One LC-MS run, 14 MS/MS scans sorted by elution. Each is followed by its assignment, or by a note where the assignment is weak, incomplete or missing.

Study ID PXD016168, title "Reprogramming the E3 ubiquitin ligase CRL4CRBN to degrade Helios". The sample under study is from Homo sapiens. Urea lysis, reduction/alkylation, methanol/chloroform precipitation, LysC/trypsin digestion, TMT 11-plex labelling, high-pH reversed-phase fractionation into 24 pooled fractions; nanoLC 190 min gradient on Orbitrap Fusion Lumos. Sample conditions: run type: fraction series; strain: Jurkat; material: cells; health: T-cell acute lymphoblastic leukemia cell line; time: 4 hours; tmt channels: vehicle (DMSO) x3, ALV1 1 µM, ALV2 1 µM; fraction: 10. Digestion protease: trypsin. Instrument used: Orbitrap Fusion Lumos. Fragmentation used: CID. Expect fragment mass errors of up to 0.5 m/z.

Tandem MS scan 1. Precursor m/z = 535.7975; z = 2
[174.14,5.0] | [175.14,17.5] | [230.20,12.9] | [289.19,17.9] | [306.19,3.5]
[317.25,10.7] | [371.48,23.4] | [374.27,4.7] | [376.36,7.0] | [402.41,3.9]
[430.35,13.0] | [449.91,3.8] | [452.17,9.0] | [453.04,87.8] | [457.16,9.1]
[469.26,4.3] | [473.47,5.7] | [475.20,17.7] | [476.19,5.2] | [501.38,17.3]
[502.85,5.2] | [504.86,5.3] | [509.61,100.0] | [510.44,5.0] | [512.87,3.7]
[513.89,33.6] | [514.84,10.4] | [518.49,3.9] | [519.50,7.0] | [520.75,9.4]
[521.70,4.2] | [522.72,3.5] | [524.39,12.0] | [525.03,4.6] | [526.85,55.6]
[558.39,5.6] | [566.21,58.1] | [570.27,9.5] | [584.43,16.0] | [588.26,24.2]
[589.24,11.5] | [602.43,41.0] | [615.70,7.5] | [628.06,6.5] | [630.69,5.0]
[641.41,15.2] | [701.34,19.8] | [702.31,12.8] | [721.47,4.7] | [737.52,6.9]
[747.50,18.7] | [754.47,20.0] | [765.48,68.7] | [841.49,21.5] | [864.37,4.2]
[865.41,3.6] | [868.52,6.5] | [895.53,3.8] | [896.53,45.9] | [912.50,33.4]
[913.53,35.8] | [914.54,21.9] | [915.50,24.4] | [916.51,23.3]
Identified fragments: 175.14 y1; 289.19 y2-NH3 or a1; 306.19 y2; 317.25 b1; 402.41 a2; 430.35 b2; 452.17 y3-NH3; 469.26 y3; 473.47 a3; 501.38 b3; 526.85 prec-H2O^2; 570.27 y4; 584.43 b4-H2O; 602.43 b4; 641.41 y5; 747.50 b5-H2O; 754.47 y6; 765.48 b5; 868.52 a6; 896.53 b6
Peptide: [+229.1629]-SLATYMR 99%
Modified residues: a TMT 6/10/11-plex tag on the N-terminus
Formula: C44[13C]4H80N11[15N]O13S
Calculated mass: 1069.5793 Da
Organism: Homo sapiens
Order not shown by the fragments: none

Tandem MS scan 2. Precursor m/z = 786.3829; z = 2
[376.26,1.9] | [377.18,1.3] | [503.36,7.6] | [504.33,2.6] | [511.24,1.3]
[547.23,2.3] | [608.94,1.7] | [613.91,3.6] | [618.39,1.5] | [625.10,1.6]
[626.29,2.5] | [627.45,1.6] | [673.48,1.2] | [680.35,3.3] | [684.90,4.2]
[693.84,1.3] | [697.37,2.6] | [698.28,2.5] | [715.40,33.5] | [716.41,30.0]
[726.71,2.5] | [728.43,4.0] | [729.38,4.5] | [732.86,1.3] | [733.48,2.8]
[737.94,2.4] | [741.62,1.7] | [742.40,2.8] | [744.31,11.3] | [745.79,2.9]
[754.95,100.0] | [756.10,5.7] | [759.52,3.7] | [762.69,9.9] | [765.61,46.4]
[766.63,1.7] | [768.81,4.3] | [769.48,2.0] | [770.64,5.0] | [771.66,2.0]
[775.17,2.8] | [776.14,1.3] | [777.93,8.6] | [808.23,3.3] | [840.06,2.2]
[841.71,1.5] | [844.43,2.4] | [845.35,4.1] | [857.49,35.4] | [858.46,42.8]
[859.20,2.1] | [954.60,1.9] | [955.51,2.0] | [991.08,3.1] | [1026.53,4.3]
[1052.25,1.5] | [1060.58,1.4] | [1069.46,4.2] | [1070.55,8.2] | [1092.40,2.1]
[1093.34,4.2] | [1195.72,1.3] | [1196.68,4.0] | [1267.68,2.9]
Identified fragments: 503.36 b2; 504.33 b2 isotope; 697.37 y8-H2O; 715.40 y8; 728.43 b4; 844.43 y9; 857.49 b5; 955.51 y10-NH3; 1069.46 y11
Peptide: [+229.1629]-C[+57.0215]LPQEPPGSATDA 90%
Modified residues: a TMT 6/10/11-plex tag on the N-terminus and carbamidomethylation on C1
Formula: C63[13C]4H107N16[15N]O24S
Calculated mass: 1570.7500 Da
Organism: Homo sapiens
Order not shown by the fragments: C1-L2, P3-Q4, P6-A13

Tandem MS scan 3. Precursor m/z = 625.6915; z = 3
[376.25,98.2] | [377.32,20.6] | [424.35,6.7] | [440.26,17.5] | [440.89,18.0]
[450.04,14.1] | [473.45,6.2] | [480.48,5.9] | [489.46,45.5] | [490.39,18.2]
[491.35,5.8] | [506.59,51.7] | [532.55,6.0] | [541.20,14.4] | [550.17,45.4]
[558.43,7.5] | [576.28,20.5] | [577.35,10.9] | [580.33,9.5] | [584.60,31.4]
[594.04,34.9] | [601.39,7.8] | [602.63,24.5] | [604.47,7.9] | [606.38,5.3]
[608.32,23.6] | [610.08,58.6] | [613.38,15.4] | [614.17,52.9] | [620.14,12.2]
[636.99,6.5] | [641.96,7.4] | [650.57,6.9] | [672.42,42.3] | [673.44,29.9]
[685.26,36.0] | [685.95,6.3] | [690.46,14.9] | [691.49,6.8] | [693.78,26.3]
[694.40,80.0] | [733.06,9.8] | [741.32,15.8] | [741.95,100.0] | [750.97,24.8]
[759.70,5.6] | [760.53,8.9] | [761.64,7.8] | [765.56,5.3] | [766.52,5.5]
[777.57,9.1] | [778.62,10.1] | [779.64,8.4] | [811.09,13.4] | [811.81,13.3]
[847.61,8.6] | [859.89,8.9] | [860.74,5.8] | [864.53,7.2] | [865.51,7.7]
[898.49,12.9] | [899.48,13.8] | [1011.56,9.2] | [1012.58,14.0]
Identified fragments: 376.25 y1; 377.32 y1 isotope; 440.89 b7-H2O^2; 450.04 b7^2; 473.45 b3; 489.46 y2 or y7^2; 506.59 b8^2; 550.17 b9^2; 558.43 y3-H2O; 576.28 y3; 584.60 b10-H2O^2; 601.39 b4; 602.63 y9^2; 650.57 b11^2; 672.42 b5; 690.46 y4; 691.49 y4 isotope; 777.57 y5; 864.53 y6; 898.49 b7; 1011.56 b8
Peptide: [+229.1629]-GSVQAPEISSNSIK[+229.1629] 99%
Modified residues: a TMT 6/10/11-plex tag on the N-terminus and a TMT 6/10/11-plex tag on K14
Formula: C75[13C]8H141N19[15N]2O27
Calculated mass: 1874.0515 Da
Organism: Homo sapiens
Order not shown by the fragments: G1-V3, P6-E7, S12-I13

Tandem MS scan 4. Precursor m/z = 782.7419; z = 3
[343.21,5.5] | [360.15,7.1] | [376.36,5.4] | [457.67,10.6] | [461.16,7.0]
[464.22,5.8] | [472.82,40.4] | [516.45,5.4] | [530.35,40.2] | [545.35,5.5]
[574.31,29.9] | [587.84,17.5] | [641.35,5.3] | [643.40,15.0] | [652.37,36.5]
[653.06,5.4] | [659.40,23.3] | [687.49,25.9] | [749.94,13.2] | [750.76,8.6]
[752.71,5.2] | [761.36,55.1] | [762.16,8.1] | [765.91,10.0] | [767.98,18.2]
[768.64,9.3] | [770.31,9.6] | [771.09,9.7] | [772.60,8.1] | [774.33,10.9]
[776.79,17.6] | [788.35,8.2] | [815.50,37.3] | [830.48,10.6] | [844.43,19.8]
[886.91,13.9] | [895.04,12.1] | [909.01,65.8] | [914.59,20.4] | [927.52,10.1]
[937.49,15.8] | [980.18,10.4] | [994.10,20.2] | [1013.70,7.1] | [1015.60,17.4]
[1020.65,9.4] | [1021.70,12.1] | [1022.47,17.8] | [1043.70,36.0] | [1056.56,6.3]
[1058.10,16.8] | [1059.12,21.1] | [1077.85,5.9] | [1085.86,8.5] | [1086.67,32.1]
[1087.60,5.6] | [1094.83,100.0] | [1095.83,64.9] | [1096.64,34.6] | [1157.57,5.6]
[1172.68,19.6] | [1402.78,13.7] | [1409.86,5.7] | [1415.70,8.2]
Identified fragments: 343.21 y4-NH3; 360.15 y4; 461.16 b3; 472.82 y9^2; 530.35 y6; 574.31 b4; 587.84 y11^2; 641.35 y7-H2O; 643.40 y12-H2O^2; 652.37 y12^2; 659.40 y7; 687.49 b5; 771.09 b12-H2O^2; 776.79 prec-H2O^3; 788.35 y8; 815.50 b6; 830.48 y15^2; 844.43 b13^2; 886.91 y16^2; 909.01 b14^2; 914.59 b7; 927.52 y9-NH3; 937.49 b15^2; 994.10 b16^2; 1013.70 b17-H2O^2; 1015.60 y19^2 or a8; 1022.47 b17^2; 1043.70 b8; 1056.56 y10-NH3; 1058.10 b18^2; 1086.67 b19^2; 1157.57 y11-NH3; 1172.68 b9; 1402.78 b11; 1415.70 y13-NH3
Peptide: [+229.1629]-SGSLLQVEETEREEGLGAGR 99%
Modified residues: a TMT 6/10/11-plex tag on the N-terminus
Formula: C94[13C]4H165N28[15N]O37
Calculated mass: 2345.2026 Da
Organism: Homo sapiens
Order not shown by the fragments: S1-S3, T10-E11

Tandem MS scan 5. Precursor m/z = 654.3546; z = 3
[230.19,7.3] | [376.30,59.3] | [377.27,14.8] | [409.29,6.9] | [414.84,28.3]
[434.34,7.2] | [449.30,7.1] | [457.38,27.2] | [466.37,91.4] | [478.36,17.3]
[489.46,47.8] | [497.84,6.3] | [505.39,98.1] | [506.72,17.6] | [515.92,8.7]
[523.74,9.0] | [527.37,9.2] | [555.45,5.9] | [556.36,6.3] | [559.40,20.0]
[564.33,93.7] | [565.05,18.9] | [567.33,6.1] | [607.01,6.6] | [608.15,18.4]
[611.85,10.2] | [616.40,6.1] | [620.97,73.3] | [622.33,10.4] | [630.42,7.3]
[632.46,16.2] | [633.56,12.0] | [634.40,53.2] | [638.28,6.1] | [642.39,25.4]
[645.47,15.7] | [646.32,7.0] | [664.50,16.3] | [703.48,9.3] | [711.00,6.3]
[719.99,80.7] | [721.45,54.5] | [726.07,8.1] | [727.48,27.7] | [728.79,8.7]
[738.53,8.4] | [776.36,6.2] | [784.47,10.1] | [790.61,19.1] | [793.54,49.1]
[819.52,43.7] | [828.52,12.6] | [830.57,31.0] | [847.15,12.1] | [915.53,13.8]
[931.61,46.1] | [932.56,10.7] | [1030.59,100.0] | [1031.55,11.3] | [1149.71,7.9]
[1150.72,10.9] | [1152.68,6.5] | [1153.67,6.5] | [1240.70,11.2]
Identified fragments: 376.30 y1; 377.27 y1 isotope; 414.84 b6^2; 449.30 b7-H2O^2; 466.37 y6^2; 505.39 y2; 506.72 b8-H2O^2; 515.92 b8^2; 523.74 y7^2; 555.45 b9-H2O^2; 559.40 b3; 564.33 b9^2; 567.33 y8^2; 611.85 b10-H2O^2; 616.40 y3-H2O; 620.97 b10^2; 634.40 y3; 664.50 b11^2; 703.48 y4-H2O; 719.99 b12-H2O^2; 721.45 y4; 727.48 b5; 728.79 b12^2; 784.47 b13-H2O^2; 793.54 b13^2; 828.52 b6; 915.53 b7; 931.61 y6; 932.56 y6 isotope; 1030.59 b8; 1031.55 b8 isotope; 1240.70 b10
Peptide: [+229.1629]-LDTPATSDPLSEEK[+229.1629] 99%
Modified residues: a TMT 6/10/11-plex tag on the N-terminus and a TMT 6/10/11-plex tag on K14
Formula: C79[13C]8H143N17[15N]2O31
Calculated mass: 1960.0406 Da
Organism: Homo sapiens
Order not shown by the fragments: L1-T3, P4-A5

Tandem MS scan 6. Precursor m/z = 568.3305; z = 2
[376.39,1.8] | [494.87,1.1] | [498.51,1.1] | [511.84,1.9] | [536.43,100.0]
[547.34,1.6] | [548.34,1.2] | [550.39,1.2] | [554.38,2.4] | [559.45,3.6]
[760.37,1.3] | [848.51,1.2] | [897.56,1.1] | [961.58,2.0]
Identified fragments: 559.45 prec-H2O^2; 848.51 b5; 961.58 b6
Peptide: [+229.1629]-LMM[+15.9949]NLLR 50%; [+229.1629]-LM[+15.9949]MNLLR 35%
Too few site-determining ions to place the modification firmly.

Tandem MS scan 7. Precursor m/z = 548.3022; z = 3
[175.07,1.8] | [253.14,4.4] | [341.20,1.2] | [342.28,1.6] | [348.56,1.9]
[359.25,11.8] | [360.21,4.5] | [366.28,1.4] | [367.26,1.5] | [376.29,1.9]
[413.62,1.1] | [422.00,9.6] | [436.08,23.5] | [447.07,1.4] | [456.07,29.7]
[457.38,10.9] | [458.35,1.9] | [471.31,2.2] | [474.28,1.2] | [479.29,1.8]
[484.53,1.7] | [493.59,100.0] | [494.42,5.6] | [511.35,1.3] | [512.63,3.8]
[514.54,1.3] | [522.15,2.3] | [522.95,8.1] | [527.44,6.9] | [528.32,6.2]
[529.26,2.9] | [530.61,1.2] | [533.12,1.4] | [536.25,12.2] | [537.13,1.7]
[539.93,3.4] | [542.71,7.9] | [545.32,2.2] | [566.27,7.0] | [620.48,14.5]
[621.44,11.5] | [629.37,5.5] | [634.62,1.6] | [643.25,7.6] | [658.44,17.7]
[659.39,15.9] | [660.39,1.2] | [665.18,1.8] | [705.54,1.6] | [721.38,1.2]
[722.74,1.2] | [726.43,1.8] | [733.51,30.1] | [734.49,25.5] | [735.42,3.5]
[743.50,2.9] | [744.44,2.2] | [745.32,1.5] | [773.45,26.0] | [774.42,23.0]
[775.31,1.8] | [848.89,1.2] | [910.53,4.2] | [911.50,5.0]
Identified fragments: 359.25 y3; 436.08 b5^2; 456.07 y7^2; 457.38 b2; 458.35 b2 isotope; 493.59 b6^2; 512.63 y8^2; 545.32 y4; 620.48 b3; 658.44 y5; 733.51 b4; 773.45 y6; 910.53 y7
Peptide: [+229.1629]-NIYLHDIWPSR 99%
Modified residues: a TMT 6/10/11-plex tag on the N-terminus
Formula: C74[13C]4H116N19[15N]O19
Calculated mass: 1641.8830 Da
Organism: Homo sapiens
Order not shown by the fragments: N1-I2, P9-R11

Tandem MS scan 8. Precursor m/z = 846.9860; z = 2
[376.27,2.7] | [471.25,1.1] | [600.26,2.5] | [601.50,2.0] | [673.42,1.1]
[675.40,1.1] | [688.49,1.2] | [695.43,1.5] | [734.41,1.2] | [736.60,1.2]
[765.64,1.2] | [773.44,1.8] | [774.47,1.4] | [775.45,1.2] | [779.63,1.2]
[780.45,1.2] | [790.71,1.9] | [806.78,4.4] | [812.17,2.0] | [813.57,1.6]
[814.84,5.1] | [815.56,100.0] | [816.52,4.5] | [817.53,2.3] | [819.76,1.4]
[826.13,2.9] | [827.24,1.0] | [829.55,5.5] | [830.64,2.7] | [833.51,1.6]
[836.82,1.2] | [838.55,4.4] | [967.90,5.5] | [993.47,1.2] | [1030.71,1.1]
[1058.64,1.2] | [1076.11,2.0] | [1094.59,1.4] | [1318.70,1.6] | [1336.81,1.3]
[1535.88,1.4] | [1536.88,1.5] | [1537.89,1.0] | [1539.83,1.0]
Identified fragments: 376.27 y1; 600.26 b3
Peptide: [+229.1629]-QLESELQM[+15.9949]LK[+229.1629] 90%
Modified residues: a TMT 6/10/11-plex tag on the N-terminus, oxidation on M8 and a TMT 6/10/11-plex tag on K10
Formula: C68[13C]8H131N15[15N]2O23S
Calculated mass: 1691.9534 Da
Organism: Homo sapiens
Order not shown by the fragments: Q1-E3, S4-L9

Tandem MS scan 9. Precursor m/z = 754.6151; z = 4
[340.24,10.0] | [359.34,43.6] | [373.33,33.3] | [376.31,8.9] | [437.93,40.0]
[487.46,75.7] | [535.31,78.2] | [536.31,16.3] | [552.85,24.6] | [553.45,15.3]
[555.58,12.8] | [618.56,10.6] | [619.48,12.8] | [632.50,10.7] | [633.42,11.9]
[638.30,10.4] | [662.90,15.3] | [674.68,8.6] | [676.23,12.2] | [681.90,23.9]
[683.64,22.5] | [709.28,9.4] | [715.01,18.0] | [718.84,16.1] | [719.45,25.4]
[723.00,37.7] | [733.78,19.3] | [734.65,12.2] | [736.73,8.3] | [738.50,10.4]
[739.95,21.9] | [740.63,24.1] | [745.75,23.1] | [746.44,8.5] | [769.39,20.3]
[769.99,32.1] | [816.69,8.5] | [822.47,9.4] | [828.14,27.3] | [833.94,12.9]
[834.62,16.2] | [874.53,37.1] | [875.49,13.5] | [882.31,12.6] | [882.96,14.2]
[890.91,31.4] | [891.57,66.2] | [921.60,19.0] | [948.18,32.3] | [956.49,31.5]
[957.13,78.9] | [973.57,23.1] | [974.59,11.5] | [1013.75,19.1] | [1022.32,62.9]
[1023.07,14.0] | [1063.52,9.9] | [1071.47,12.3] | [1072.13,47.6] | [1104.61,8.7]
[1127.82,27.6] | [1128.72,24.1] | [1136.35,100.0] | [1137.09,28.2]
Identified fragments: 535.31 b3; 536.31 b3 isotope; 555.58 y9^2; 619.48 y10^2; 632.50 b4; 638.30 y16^3; 683.64 y11^2; 715.01 y18^3; 718.84 y12^2; 769.39 y13^2; 833.94 y14^2; 874.53 b6; 875.49 b6 isotope; 890.91 y15^2; 956.49 y16^2; 973.57 b7; 974.59 b7 isotope; 1022.32 y17^2; 1071.47 y18^2; 1104.61 b8; 1136.35 y19^2
Peptide: [+229.1629]-SAM[+15.9949]PIEVMMNETAQQNMENHPVIR 99%
Modified residues: a TMT 6/10/11-plex tag on the N-terminus and oxidation on M3
Formula: C122[13C]4H208N35[15N]O41S4
Calculated mass: 3014.4285 Da
Organism: Homo sapiens
Order not shown by the fragments: S1-M3, N16-R24

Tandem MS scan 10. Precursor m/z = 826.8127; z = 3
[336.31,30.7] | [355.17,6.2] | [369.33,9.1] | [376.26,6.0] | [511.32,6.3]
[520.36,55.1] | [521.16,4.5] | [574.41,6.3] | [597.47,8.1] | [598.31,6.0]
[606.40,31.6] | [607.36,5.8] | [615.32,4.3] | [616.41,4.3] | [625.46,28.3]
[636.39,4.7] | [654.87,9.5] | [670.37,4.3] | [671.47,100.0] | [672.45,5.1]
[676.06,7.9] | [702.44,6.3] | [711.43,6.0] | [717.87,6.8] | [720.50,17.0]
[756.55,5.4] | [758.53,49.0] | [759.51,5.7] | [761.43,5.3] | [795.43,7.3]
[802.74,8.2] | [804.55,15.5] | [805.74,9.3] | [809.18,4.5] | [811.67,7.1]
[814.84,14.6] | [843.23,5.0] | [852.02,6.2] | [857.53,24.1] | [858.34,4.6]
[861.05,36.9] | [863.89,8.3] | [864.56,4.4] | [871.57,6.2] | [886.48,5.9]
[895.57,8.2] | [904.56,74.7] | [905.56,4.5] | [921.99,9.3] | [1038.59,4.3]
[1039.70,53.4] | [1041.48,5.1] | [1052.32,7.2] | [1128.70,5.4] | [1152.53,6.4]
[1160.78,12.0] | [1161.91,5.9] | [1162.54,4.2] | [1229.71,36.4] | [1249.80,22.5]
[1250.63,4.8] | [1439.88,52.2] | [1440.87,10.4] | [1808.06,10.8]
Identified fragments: 336.31 y4^2; 376.26 y1; 520.36 y8^2; 574.41 y3; 606.40 b11-H2O^2; 615.32 b11^2; 616.41 y10-H2O^2; 625.46 y10^2; 654.87 b12-H2O^2; 671.47 y4; 672.45 y4 isotope; 676.06 y11^2; 720.50 b13^2; 756.55 b6; 758.53 y5; 759.51 y5 isotope; 795.43 b15-H2O^2; 802.74 y14-H2O^2; 804.55 b15^2; 811.67 y14^2; 852.02 b16-H2O^2; 857.53 b7; 858.34 b7 isotope; 861.05 b16^2; 871.57 y6; 895.57 b17-H2O^2; 904.56 b17^2; 1039.70 y8; 1041.48 b9; 1052.32 b20^2; 1128.70 b10; 1229.71 b11; 1249.80 y10; 1250.63 y10 isotope; 1439.88 b13; 1440.87 b13 isotope; 1808.06 b17
Peptide: [+229.1629]-TAPVASTPSSTPIPALSPPTK[+229.1629] 99%
Modified residues: a TMT 6/10/11-plex tag on the N-terminus and a TMT 6/10/11-plex tag on K21
Formula: C106[13C]8H190N24[15N]2O34
Calculated mass: 2477.4147 Da
Organism: Homo sapiens
Order not shown by the fragments: T1-S6, P8-S9, P12-I13, P14-A15, P19-T20

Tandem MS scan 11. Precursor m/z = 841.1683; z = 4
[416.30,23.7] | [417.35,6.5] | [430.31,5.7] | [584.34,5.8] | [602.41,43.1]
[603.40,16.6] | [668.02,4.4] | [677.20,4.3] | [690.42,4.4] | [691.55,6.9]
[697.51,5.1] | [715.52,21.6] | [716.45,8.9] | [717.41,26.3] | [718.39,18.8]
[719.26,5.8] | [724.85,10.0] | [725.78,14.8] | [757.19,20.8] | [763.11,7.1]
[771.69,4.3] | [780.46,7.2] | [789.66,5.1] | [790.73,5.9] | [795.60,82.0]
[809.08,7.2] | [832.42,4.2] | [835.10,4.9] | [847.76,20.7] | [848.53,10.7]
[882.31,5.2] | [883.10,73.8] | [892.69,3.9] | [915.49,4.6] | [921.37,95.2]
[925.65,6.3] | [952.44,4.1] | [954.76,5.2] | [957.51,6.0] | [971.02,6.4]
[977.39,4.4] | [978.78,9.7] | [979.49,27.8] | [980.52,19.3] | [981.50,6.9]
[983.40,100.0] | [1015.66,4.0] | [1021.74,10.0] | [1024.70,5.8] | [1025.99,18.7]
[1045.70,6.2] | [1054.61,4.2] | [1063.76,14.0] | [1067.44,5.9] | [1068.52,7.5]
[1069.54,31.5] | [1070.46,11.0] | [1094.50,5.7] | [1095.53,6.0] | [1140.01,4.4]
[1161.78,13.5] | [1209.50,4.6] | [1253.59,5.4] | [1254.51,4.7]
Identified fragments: 416.30 y3; 417.35 y3 isotope; 430.31 b2; 602.41 y5 or b4; 668.02 b11^2; 697.51 b5-H2O; 715.52 b5; 716.45 b5 isotope; 717.41 y6; 725.78 b12^2; 757.19 b19^3; 832.42 y7; 835.10 y14^2; 847.76 b14^2; 892.69 y15^2; 921.37 b15^2; 925.65 b7; 979.49 y8; 980.52 y8 isotope; 1024.70 b8; 1094.50 y9; 1209.50 y10
Peptide: [+229.1629]-AEATIPLVPGRDEDFVGRDDFDDADQLR 99%
Modified residues: a TMT 6/10/11-plex tag on the N-terminus
Formula: C142[13C]4H226N39[15N]O51
Calculated mass: 3360.6425 Da
Organism: Homo sapiens
Order not shown by the fragments: A1-E2, A3-I5, P6-L7, P9-R11, V16-R18, D23-D25, Q26-R28

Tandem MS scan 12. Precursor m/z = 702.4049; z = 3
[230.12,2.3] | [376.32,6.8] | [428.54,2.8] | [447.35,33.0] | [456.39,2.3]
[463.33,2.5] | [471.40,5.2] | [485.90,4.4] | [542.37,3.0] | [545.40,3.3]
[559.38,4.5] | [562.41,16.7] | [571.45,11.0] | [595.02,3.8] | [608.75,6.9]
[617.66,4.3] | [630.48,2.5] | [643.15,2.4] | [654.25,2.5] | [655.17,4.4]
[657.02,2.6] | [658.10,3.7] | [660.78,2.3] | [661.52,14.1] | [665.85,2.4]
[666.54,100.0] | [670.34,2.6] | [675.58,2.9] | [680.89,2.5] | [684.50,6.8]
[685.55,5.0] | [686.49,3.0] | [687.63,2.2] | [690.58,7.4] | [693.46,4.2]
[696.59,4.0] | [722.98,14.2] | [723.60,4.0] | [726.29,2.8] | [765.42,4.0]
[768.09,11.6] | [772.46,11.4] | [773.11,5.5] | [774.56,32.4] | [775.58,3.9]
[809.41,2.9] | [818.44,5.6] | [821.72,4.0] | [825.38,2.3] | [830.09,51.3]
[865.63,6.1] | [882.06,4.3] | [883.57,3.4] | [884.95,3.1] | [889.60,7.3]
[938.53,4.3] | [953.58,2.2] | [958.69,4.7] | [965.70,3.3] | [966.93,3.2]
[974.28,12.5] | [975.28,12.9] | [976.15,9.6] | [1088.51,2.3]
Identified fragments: 376.32 y1; 447.35 y2; 456.39 b2; 545.40 y3-NH3; 562.41 y3; 571.45 b3; 661.52 y4; 666.54 b9^2; 722.98 b10^2; 768.09 y11^2; 772.46 b11^2; 774.56 y5; 775.58 y5 isotope; 830.09 b12^2; 865.63 b13^2; 882.06 y13^2; 889.60 y6; 953.58 b6-NH3
Peptide: [+229.1629]-LIDRENFVDIVDAK[+229.1629] 99%
Modified residues: a TMT 6/10/11-plex tag on the N-terminus and a TMT 6/10/11-plex tag on K14
Formula: C89[13C]8H159N21[15N]2O28
Calculated mass: 2104.1934 Da
Organism: Homo sapiens
Order not shown by the fragments: R4-V8

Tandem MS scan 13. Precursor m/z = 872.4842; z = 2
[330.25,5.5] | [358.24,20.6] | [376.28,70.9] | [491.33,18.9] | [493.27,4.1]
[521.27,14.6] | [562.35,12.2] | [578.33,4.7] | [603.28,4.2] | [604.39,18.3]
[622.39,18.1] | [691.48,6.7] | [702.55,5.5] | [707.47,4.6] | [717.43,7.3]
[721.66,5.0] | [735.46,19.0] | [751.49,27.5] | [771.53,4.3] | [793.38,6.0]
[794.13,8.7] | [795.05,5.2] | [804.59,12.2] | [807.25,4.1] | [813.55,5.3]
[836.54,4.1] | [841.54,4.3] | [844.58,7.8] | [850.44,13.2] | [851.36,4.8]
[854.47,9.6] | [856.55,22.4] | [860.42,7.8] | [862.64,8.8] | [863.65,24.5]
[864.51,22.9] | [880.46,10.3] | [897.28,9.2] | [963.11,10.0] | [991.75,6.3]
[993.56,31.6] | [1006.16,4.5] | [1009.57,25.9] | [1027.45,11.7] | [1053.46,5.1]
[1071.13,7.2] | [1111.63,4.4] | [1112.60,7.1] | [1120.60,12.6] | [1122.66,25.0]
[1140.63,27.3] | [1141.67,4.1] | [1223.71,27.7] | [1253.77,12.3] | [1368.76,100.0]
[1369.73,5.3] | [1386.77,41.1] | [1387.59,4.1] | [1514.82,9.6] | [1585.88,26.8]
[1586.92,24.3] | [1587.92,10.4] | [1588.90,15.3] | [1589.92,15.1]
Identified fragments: 330.25 a1; 358.24 b1; 376.28 y1; 491.33 y2; 493.27 a2; 521.27 b2; 604.39 y3 or b3-H2O; 622.39 b3; 707.47 a4; 717.43 b4-H2O; 735.46 b4; 751.49 y4; 836.54 a5; 863.65 prec-H2O^2; 880.46 y5; 993.56 b6; 1009.57 y6; 1112.60 a7; 1122.66 y7; 1140.63 b7; 1141.67 b7 isotope; 1223.71 y8; 1253.77 b8; 1368.76 b9; 1386.77 y9; 1387.59 y9 isotope
Peptide: [+229.1629]-QYTLEEFLDK[+229.1629] 99%
Modified residues: a TMT 6/10/11-plex tag on the N-terminus and a TMT 6/10/11-plex tag on K10
Formula: C75[13C]8H128N14[15N]2O24
Calculated mass: 1742.9496 Da
Organism: Homo sapiens
Order not shown by the fragments: none

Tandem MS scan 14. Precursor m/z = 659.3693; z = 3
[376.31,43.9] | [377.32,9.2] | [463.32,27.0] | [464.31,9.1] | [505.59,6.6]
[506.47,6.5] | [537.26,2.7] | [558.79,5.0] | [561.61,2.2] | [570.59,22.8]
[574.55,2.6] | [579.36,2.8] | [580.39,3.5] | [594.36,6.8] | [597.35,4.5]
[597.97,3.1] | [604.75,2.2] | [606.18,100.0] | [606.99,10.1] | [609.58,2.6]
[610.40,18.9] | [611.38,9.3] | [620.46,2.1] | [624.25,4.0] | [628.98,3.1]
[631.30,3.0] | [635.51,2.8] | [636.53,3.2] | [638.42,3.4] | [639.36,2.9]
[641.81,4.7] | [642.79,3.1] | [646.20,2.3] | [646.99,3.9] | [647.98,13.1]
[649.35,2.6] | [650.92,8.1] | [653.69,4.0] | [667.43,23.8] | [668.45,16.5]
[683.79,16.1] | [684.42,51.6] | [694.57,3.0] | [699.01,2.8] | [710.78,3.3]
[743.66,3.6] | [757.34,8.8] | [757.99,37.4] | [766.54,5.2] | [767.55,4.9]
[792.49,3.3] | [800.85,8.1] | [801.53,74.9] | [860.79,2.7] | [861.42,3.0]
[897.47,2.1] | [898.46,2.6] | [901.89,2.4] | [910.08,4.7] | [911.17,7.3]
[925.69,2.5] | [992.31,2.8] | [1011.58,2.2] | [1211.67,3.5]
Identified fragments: 376.31 y1; 377.32 y1 isotope; 463.32 y2; 464.31 y2 isotope; 570.59 b8^2; 606.18 b9^2; 610.40 y3; 611.38 y3 isotope; 636.53 b4; 667.43 y4; 683.79 b11^2; 757.34 b12^2; 766.54 y5; 800.85 b13^2; 897.47 b6
Peptide: [+229.1629]-AAYTFNIEAVGFSK[+229.1629] 99%
Modified residues: a TMT 6/10/11-plex tag on the N-terminus and a TMT 6/10/11-plex tag on K14
Formula: C87[13C]8H144N18[15N]2O25
Calculated mass: 1975.0821 Da
Organism: Homo sapiens
Order not shown by the fragments: A1-T4, F5-N6, I7-E8